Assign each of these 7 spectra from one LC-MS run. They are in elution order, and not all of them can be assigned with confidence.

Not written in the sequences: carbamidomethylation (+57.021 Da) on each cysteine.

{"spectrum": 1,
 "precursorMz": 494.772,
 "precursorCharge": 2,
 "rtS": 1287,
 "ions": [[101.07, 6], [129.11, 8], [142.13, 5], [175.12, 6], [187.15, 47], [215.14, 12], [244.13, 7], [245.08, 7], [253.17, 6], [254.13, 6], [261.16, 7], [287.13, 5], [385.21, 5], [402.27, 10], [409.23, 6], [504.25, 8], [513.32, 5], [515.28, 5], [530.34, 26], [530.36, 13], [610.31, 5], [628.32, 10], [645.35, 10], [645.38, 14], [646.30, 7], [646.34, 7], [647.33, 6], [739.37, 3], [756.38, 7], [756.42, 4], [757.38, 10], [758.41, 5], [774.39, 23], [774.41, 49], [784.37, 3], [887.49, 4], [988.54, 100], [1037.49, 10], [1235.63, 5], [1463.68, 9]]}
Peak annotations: 261.16 = y2 +NK, 530.34 = y4 +LR, 645.38 = y5 +D, 774.41 = y6 +E, 887.49 = y7 +I, 215.14 = b2 +TI, 513.32 = y4-NH3, 757.38 = y6-NH3, 988.54 = precursor
Peptide candidates:
- TIEDLRNK: probable
Modified residues: none; Share of listed intensity explained: 46%; Bond coverage: 5 of 7

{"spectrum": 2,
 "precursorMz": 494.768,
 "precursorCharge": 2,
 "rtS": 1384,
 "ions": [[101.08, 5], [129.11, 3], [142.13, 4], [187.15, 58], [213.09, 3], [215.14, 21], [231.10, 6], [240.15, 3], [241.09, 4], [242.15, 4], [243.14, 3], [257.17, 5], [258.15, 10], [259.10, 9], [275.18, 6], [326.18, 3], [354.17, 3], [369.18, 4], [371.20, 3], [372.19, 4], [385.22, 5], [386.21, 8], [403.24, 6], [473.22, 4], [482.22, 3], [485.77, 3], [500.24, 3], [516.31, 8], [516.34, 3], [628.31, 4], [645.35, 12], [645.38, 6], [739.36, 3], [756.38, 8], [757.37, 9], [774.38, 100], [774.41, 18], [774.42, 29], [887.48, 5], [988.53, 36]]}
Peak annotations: 403.24 = y3 +QQK, 516.31 = y4 +L, 645.35 = y5 +E, 774.41 = y6 +E, 887.48 = y7 +I, 473.22 = b4, 258.15 = y2-NH3, 386.21 = y3-NH3, 756.38 = y6-H2O, 757.37 = y6-NH3, 485.77 = precursor-H2O++, 988.53 = precursor, 500.24 = int. EELQ
Peptide candidates:
- TIEELQQK: confident
Modified residues: none; Share of listed intensity explained: 30%; Bond coverage: 5 of 7

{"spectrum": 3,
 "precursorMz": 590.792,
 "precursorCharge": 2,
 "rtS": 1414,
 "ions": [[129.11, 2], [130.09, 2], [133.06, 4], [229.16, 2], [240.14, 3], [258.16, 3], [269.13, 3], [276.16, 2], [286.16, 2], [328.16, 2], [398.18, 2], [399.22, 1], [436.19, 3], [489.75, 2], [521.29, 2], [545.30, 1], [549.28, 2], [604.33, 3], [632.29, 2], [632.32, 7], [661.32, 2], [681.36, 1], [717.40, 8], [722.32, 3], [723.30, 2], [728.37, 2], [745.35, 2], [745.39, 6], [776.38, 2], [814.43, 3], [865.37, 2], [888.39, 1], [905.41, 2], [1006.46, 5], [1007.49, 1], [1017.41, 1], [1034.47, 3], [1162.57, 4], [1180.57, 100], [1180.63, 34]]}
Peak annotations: 436.19 = y3 +CEK, 549.28 = y4 +L, 632.32 = b5, 745.39 = b6 +L, 905.41 = b7 +C, 1034.47 = b8 +E, 728.37 = b6-NH3, 888.39 = b7-NH3, 258.16 = a2, 1180.57 = precursor
Peptide candidates:
- ERFAQLCEK: probable
Modified residues: only the fixed ones; Share of listed intensity explained: 55%; Bond coverage: 4 of 8

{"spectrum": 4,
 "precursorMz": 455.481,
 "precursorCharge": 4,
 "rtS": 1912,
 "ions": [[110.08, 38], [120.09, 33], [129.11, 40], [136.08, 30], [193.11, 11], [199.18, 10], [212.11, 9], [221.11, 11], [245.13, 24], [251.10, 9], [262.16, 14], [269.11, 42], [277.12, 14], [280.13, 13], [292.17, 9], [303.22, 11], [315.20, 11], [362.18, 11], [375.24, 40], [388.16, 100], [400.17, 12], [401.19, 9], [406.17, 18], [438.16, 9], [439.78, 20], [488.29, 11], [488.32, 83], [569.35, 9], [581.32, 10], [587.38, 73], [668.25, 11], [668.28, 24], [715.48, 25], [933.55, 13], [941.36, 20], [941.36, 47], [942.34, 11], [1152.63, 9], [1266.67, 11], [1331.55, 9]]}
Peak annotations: 375.24 = y3 +LSR, 488.32 = y4 +L, 587.38 = y5 +V, 715.48 = y6 +K, 439.78 = y7++ +Y, 1266.67 = y11, 269.11 = b2 +HM, 406.17 = b3 +H, 277.12 = b4++ +F, 668.25 = b5 +D, 941.36 = b8 +GTD, 245.13 = y2-NH3, 488.29 = y8-H2O++, 388.16 = b3-H2O
Peptide candidates:
- HMHFDGTDYKVLLSR: confident
Modified residues: none; Share of listed intensity explained: 54%; Bond coverage: 9 of 14; Protein: Pro-epidermal growth factor (Egf, P01132); Species: Mus musculus

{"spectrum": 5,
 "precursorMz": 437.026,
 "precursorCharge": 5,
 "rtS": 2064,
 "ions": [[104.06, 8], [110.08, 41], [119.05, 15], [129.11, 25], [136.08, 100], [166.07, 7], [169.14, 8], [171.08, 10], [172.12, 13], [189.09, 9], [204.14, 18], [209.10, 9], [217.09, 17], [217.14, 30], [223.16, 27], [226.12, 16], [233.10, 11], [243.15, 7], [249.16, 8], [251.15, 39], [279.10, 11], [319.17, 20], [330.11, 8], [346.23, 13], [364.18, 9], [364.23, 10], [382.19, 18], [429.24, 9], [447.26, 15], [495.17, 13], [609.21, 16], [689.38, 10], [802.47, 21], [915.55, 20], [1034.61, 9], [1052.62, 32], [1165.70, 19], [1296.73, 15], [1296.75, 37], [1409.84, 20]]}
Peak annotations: 319.17 = y3 +DGK, 447.26 = y4 +K, 689.38 = y6 +NK, 802.47 = y7 +I, 915.55 = y8 +L, 1052.62 = y9 +H, 1165.70 = y10 +I, 1296.75 = y11 +M, 1409.84 = y12 +I, 495.17 = b4, 609.21 = b5 +N, 429.24 = y4-H2O, 1034.61 = y9-H2O, 364.23 = int. IHL
Peptide candidates:
- TDYDNYIMIHLINKKDGK: confident
Modified residues: none; Share of listed intensity explained: 34%; Bond coverage: 11 of 17; Protein: Major urinary protein 3 (Mup3, P04939); Species: Mus musculus

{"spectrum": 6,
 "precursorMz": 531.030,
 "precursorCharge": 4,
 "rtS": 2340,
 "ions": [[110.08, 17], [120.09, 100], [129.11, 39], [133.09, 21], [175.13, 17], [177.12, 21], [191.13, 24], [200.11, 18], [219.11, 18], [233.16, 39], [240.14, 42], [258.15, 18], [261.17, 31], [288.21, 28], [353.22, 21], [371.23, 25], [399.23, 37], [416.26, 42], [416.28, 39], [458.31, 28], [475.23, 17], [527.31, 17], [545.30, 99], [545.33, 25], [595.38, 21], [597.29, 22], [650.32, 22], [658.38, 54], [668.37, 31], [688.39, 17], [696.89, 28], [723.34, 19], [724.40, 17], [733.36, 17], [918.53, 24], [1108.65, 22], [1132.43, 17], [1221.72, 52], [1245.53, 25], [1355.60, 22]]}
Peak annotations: 288.21 = y2 +IR, 416.26 = y3 +Q, 545.30 = y4 +E, 658.38 = y5 +L, 918.53 = y7 +LF, 1221.72 = y9 +FR, 668.37 = y10++ +N, 696.89 = y11++ +G, 258.15 = b2 +EK, 371.23 = b3 +I, 399.23 = y3-NH3, 688.39 = y11-NH3++, 240.14 = b2-H2O, 353.22 = b3-H2O, 597.29 = b5-H2O, 650.32 = b11-NH3++
Peptide candidates:
- EKIEDNGNFRLFLEQIR: confident
Modified residues: none; Share of listed intensity explained: 47%; Bond coverage: 10 of 16

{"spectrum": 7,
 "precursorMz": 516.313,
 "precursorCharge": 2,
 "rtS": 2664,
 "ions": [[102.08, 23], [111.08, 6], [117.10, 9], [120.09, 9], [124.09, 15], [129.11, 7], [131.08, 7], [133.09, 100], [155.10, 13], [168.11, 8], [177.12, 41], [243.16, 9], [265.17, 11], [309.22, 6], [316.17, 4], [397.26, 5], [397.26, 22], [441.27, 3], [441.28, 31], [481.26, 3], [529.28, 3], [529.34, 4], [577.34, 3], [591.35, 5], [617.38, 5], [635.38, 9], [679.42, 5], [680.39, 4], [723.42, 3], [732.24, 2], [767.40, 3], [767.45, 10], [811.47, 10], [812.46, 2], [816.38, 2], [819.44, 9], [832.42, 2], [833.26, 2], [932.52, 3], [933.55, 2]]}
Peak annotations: nothing assigned
Peptide candidates: no confident match

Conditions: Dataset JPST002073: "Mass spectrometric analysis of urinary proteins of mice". The sample comes from Mus musculus. Conditions of this sample: material: urine. Protease for the digest: trypsin. Mass spectrometer: TripleTOF 5600.